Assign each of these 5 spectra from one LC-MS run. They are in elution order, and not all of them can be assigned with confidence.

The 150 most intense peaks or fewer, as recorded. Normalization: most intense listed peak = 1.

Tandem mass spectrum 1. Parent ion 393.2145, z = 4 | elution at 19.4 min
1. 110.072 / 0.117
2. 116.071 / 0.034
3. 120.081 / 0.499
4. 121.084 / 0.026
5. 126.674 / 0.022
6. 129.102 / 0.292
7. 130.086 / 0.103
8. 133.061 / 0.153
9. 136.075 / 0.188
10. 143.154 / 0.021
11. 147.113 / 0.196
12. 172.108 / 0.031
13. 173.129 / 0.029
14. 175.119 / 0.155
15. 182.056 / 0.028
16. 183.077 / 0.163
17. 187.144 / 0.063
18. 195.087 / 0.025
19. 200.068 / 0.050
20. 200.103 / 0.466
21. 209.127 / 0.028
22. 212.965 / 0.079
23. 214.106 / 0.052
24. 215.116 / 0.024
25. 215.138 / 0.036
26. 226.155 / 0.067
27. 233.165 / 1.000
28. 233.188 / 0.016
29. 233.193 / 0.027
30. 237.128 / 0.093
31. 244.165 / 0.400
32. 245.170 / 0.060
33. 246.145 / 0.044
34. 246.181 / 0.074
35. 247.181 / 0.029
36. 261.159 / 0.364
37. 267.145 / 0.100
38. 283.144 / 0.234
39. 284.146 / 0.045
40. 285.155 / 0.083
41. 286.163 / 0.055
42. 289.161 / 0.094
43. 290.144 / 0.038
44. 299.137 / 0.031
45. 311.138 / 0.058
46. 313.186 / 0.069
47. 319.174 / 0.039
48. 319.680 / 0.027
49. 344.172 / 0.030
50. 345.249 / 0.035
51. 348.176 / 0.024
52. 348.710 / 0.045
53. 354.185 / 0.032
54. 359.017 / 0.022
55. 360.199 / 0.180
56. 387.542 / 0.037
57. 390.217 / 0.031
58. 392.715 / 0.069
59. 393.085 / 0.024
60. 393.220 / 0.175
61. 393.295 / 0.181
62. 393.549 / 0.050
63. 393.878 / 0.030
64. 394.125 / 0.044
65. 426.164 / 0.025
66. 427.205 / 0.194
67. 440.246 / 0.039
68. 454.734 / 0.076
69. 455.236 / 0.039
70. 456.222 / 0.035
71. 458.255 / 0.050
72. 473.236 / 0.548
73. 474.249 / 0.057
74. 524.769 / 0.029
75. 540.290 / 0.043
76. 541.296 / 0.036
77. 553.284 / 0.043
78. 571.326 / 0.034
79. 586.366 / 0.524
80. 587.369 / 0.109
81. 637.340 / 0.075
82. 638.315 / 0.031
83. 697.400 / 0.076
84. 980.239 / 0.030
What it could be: no peptide assigned

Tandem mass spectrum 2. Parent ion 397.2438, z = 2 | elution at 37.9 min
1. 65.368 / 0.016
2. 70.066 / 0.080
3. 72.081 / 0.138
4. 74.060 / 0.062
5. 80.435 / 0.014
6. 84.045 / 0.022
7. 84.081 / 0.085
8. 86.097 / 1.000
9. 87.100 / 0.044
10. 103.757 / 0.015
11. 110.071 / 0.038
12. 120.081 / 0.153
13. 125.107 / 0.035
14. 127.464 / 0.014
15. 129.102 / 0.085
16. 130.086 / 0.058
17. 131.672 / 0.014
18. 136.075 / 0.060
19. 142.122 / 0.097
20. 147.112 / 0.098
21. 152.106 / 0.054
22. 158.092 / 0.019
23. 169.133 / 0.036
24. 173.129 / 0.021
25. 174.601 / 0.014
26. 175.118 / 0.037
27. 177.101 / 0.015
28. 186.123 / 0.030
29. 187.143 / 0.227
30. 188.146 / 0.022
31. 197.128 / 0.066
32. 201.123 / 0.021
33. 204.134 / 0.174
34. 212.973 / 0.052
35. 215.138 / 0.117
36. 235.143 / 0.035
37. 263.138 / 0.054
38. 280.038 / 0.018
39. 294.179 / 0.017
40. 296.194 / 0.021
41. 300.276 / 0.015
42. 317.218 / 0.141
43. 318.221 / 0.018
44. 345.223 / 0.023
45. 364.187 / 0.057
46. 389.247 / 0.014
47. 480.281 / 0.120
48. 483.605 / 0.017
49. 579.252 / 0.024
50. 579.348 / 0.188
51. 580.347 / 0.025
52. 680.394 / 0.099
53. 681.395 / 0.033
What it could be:
  LTVYLGK: 0.98
Formula: C38H64N8O10; Bond coverage: 6 of 6; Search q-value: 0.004
Assignments:
m/z 72.081: imm. V
m/z 74.060: imm. T
m/z 84.081: imm. K-NH3
m/z 86.097: imm. L/I
m/z 87.100: imm. L/I M+1
m/z 129.102: y1-H2O
m/z 130.086: y1-NH3
m/z 136.075: imm. Y
m/z 147.112: y1
m/z 173.129: int(TV-CO)
m/z 186.123: y2-H2O
m/z 187.143: a2
m/z 188.146: a2 M+1
m/z 197.128: b2-H2O
m/z 201.123: int(TV)
m/z 204.134: y2
m/z 215.138: b2
m/z 235.143: int(VY-CO)
m/z 263.138: int(VY)
m/z 296.194: b3-H2O
m/z 317.218: y3
m/z 318.221: y3 M+1
m/z 364.187: int(TVY)
m/z 480.281: y4
m/z 579.348: y5
m/z 580.347: y5 M+1
m/z 680.394: y6
m/z 681.395: y6 M+1

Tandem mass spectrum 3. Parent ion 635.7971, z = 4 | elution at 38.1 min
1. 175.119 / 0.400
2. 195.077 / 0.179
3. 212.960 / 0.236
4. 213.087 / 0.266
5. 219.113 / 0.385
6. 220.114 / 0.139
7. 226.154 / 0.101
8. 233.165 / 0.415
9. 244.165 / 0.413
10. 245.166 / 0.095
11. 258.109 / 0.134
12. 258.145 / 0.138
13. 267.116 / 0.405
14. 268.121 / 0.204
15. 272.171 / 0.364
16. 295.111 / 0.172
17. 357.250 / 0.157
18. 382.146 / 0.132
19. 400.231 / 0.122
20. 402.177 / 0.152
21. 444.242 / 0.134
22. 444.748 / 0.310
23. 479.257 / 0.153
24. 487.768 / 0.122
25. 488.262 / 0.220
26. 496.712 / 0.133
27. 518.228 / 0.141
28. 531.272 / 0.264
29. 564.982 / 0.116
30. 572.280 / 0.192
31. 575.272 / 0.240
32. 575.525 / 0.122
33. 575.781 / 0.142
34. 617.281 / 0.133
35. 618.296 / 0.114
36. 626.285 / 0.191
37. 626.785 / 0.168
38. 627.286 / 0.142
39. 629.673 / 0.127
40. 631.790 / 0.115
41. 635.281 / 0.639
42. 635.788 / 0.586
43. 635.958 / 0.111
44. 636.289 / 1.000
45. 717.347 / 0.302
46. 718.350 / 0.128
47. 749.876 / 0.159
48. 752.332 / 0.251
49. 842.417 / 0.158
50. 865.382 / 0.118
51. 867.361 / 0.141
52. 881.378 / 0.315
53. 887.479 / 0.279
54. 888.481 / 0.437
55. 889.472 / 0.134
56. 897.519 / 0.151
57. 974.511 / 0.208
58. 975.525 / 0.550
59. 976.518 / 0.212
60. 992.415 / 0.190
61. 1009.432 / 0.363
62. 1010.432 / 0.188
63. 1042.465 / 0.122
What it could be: none found

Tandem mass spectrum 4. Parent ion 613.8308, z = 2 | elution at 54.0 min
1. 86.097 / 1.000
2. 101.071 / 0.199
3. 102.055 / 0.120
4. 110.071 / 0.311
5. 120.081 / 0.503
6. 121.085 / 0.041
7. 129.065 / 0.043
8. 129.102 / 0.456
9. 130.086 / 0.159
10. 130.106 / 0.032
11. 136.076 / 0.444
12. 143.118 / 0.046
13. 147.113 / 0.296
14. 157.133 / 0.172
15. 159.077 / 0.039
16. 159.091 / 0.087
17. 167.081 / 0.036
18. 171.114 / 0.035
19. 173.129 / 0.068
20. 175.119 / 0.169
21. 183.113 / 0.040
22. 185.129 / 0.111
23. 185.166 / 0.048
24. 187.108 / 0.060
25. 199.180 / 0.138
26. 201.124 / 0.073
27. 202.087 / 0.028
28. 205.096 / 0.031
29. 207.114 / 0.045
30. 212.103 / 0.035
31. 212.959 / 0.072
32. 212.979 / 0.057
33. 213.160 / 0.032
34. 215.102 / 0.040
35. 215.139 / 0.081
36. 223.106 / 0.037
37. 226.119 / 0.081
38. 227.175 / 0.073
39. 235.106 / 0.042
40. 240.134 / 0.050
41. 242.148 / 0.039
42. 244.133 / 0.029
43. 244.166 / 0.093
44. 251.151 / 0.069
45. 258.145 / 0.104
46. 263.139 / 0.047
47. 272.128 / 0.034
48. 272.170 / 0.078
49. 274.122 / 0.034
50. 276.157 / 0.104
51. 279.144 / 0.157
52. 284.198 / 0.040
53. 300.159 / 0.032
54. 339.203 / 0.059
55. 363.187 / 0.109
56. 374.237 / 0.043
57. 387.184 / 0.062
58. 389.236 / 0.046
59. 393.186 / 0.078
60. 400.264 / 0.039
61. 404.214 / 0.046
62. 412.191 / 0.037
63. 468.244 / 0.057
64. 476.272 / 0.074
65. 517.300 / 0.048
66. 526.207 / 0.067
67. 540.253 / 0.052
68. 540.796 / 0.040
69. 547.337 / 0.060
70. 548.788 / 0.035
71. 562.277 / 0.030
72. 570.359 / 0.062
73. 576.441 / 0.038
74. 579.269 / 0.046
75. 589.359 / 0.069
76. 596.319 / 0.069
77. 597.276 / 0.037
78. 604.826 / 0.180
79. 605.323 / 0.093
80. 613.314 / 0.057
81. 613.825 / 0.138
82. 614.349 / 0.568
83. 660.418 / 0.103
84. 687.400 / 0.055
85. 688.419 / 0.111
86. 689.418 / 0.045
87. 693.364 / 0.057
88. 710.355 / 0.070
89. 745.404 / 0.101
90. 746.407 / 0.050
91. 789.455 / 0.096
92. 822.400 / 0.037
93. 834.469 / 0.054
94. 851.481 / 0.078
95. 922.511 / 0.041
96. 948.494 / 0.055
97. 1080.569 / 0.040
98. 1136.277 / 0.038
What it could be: unknown

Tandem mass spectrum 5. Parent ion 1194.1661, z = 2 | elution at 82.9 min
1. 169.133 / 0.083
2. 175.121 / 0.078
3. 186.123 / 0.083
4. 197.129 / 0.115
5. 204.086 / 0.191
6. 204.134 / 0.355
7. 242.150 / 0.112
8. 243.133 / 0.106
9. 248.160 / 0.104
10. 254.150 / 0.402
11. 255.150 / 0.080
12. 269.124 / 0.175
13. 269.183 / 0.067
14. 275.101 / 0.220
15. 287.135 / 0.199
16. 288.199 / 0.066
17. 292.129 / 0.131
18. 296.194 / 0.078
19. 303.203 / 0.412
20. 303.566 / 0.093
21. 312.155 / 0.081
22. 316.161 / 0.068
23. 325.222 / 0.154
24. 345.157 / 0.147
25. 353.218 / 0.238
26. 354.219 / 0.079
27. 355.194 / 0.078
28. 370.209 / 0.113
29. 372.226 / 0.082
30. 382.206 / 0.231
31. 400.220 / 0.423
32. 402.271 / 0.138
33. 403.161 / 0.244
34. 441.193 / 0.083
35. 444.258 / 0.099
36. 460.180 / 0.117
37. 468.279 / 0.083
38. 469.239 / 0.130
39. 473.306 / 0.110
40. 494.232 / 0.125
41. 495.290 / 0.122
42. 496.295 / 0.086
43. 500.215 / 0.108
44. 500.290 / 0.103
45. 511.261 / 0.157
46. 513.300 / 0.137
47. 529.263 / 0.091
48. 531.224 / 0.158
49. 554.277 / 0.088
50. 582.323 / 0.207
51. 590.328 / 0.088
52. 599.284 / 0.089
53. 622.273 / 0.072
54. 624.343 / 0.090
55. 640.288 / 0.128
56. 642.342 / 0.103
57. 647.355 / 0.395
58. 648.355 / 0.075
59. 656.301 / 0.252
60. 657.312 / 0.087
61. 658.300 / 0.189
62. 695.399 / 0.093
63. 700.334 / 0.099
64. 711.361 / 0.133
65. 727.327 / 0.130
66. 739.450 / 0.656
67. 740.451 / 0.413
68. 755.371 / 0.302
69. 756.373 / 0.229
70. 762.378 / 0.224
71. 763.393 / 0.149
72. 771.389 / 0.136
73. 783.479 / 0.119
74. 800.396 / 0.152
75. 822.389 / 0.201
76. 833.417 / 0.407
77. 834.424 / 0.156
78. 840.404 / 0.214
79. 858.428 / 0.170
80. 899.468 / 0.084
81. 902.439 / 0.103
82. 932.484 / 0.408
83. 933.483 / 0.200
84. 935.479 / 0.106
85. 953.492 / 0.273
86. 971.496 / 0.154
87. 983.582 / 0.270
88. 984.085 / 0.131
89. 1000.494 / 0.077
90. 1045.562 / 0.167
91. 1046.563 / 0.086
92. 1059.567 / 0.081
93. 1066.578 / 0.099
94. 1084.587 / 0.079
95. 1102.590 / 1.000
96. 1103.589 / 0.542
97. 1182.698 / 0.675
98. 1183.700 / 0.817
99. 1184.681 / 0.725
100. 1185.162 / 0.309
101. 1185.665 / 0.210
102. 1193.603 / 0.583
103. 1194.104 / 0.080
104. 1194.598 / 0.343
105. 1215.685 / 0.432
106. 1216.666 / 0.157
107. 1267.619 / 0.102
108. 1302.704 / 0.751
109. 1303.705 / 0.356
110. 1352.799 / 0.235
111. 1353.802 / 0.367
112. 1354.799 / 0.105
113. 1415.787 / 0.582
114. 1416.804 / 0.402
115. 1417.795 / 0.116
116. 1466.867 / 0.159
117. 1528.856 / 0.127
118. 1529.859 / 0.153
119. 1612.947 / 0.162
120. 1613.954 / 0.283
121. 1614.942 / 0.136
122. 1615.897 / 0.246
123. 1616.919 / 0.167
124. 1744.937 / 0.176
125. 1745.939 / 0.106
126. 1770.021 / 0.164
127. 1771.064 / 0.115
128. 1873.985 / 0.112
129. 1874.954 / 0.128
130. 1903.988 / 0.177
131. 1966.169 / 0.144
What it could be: no confident match

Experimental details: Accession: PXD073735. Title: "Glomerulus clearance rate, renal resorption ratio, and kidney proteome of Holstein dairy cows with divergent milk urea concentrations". The sample analysed here came from Bos taurus. Sample conditions: strain: German Holstein; material: kidney cortex and medulla; medium: total mixed ration, 15% crude protein. The protease here was trypsin. The spectra were recorded on Q Exactive HF.